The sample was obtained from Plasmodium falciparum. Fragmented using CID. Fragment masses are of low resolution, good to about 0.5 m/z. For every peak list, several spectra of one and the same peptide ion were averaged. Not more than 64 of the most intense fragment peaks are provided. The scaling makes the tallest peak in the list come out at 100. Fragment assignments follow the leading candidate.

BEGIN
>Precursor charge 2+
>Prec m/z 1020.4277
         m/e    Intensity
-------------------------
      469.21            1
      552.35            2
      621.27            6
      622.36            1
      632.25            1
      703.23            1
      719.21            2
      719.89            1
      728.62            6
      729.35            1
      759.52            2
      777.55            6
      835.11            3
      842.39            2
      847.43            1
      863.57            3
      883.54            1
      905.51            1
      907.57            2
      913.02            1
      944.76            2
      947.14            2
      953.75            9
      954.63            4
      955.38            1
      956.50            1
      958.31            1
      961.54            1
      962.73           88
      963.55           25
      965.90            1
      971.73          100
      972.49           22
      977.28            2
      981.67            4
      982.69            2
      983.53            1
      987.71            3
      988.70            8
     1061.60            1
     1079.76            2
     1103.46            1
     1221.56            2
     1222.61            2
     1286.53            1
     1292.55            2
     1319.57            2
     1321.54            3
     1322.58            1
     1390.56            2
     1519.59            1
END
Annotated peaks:
| m/z | ion |
|---|---|
| 719.21 | y5 |
| 1319.57 | y10 |
| 777.55 | y12^2 +YA |
| 835.11 | y13^2 +D |
| 1321.54 | b11 |
| 621.27 | y5-H3PO4 |
| 863.57 | y7-H3PO4 |
| 1221.56 | y10-H3PO4 |
| 1292.55 | y11-H3PO4 |
| 728.62 | y12-H3PO4^2 |
| 971.73 | prec-H3PO4^2 |
| 622.36 | y5-H3PO4 iso1 |
| 1222.61 | y10-H3PO4 iso1 |
| 1322.58 | b11 iso1 |
Interpretation: EEIDYATQENKS[Phospho]FEEK
Assignment confidence: 99%
Molecular formula: C84H127N20O37P
Calculated monoisotopic mass: 2038.8409 Da
Matched intensity: 40%
Cleavages seen: 4 of 15
Stretches of unproven order: E1-I3, Y5-A6, T7-K11, S12-K16